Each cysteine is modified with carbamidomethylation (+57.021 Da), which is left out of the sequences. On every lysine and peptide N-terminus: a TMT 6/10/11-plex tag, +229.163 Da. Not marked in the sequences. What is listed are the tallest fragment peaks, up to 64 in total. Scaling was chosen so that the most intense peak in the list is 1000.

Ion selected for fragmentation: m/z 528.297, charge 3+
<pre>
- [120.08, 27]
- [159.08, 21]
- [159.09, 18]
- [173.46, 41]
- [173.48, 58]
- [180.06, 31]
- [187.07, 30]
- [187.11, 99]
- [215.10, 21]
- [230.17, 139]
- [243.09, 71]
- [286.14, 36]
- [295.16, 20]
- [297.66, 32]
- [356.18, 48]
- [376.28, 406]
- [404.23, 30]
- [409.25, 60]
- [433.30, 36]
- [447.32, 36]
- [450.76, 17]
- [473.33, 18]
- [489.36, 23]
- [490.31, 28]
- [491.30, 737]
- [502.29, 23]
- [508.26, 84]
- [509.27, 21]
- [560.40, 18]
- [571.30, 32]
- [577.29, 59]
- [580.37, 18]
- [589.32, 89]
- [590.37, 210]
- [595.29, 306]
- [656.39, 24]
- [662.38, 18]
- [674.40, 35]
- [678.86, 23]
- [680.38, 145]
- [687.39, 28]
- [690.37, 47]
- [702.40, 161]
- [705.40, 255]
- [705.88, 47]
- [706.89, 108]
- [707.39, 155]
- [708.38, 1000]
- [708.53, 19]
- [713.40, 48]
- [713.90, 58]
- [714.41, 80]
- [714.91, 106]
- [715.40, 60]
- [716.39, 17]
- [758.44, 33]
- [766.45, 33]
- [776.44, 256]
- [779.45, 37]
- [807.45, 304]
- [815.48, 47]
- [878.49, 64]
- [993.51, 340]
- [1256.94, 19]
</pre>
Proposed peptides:
1. YDSLVADVDK - confident, 99%
Chemical formula: C65[13C]8H117N13[15N]2O23
Monoisotopic mass: 1581.8656 Da
Intensity explained: 70%
Cleavages seen: 8 of 9
Order not shown by the fragments: Y1-D2
Interpreted peaks:
159.08 → int. AD-CO
187.07 → int. AD
187.11 → int. DV-CO
215.10 → int. DV
230.17 → intact tag
286.14 → int. VAD
376.28 → y1
491.30 → y2
508.26 → b2
577.29 → b3-H2O
590.37 → y3
595.29 → b3
680.38 → a4
687.39 → y4-H2O
690.37 → b4-H2O
705.40 → y4
708.38 → b4
776.44 → y5
779.45 → a5
807.45 → b5
993.51 → b7

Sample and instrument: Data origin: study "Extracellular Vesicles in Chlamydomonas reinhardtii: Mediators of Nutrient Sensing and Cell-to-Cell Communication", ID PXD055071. This sample is of Chlamydomonas reinhardtii origin. Sample conditions: material: extracellular vesicles from culture medium. Enzymatic digestion was performed using trypsin. For these measurements the instrument was Orbitrap Fusion and fragmentation was done by HCD.